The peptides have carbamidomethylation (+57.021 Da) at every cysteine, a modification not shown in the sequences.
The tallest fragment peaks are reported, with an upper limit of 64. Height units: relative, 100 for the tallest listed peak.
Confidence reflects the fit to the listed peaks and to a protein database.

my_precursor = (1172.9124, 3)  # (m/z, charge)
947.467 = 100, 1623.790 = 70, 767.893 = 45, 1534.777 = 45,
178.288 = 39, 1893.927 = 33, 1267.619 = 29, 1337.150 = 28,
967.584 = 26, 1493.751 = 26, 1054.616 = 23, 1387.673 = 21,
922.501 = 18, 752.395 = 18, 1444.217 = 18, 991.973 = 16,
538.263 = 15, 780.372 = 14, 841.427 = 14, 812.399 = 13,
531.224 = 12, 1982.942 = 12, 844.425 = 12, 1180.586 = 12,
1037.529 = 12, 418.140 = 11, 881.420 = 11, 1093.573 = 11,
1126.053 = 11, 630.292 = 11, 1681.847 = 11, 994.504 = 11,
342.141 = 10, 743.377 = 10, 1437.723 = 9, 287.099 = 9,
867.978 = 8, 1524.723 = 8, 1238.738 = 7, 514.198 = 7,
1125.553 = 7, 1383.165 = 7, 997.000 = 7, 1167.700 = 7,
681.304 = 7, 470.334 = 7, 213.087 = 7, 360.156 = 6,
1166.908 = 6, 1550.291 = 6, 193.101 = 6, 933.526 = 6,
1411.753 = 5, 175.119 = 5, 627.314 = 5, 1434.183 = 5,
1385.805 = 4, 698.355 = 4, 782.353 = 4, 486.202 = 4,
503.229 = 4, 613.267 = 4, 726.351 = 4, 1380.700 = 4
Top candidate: GDNMIVLTPSDHMLVPDFPGLSE(me)DGITITFDR - probable
Mods: methylation on E23
Elemental formula: C155H242N38O51S2
Theoretical neutral mass: 3515.6953 Da
Mass error: +5.7 ppm
Intensity explained: 77%
Cleavages seen: 19 of 31
Precursor neutral mass: 3515.715 Da
Order not shown by the fragments: G1-N3, P9-L14, P16-D17, G25-I26, T27-I28, T29-D31
Assigned peaks:
175.119: y1
213.087: int. PD
287.099: b3
360.156: int. PDF
418.140: b4
503.229: a5
514.198: b5-NH3
531.224: b5
538.263: y4
613.267: b6-NH3
627.314: int. PDFPGL
630.292: b6
681.304: int. PSDHML
726.351: b7-NH3
743.377: b7
752.395: y6
767.893: y14^2
812.399: b15^2
841.427: y15^2
844.425: b8
922.501: y8
947.467: y17^2
991.973: b18^2
997.000: y18^2
1037.529: y9
1125.553: b21^2
1126.053: b21^2 13C
1166.908: p-H2O^3
1180.586: y10
1267.619: y11
1337.150: y24^2
1380.700: y12
1383.165: b26^2
1387.673: y25^2
1437.723: y13
1444.217: y26^2
1493.751: y27^2
1524.723: b14
1534.777: y14
1550.291: y28^2
1623.790: b15
1681.847: y15
1893.927: y17
1982.942: b18

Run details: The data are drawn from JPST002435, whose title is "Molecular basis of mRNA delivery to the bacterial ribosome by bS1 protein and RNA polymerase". Sample organism: Escherichia coli. Protease for the digest: trypsin. The measurements used Orbitrap Fusion Lumos as the mass spectrometer and HCD for fragmentation.